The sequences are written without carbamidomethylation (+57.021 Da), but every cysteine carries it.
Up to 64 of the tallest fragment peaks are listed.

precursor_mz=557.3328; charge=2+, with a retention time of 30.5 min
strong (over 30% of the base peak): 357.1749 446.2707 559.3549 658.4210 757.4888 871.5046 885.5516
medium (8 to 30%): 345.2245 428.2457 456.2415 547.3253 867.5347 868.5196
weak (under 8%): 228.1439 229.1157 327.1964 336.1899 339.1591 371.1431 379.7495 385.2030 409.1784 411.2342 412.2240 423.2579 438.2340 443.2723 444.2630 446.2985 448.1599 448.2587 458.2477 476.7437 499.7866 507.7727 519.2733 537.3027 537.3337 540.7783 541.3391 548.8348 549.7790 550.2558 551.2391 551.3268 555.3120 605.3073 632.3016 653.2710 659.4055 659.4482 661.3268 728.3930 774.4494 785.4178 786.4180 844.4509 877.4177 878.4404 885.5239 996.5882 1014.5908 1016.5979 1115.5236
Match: VEQVVITGIR [firm]
Modified residues: none
Formula: C49H88N14O15
Precursor mass error: -3.9 ppm
Share of listed intensity explained: 73%
Bonds covered: 7 of 9
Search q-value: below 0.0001
Source protein: N-acetyl-glucosamine/N-acetyl-chitin oligosaccharide outer membrane transporter nagA (nagA, A0A0H3C6W8)
Location: 33-42
Species: Caulobacter vibrioides
Neutral mass: 1112.651 Da
Specificity: one end was not made by the enzyme
Marked peaks: 229.1157 -> b2; 345.2245 -> y3; 357.1749 -> b3; 428.2457 -> a4; 438.2340 -> b4-H2O; 443.2723 -> y8++; 446.2707 -> y4; 456.2415 -> b4; 537.3027 -> b5-H2O; 541.3391 -> y5-H2O; 555.3120 -> b5; 559.3549 -> y5; 658.4210 -> y6; 757.4888 -> y7; 867.5347 -> y8-H2O; 868.5196 -> y8-NH3; 885.5516 -> y8; 996.5882 -> y9-H2O; 1014.5908 -> y9

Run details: The material is from Caulobacter vibrioides NA1000. Sample details: strain: NA1000; medium: PYE. The enzyme used for digestion was trypsin. Data acquired on timsTOF Pro.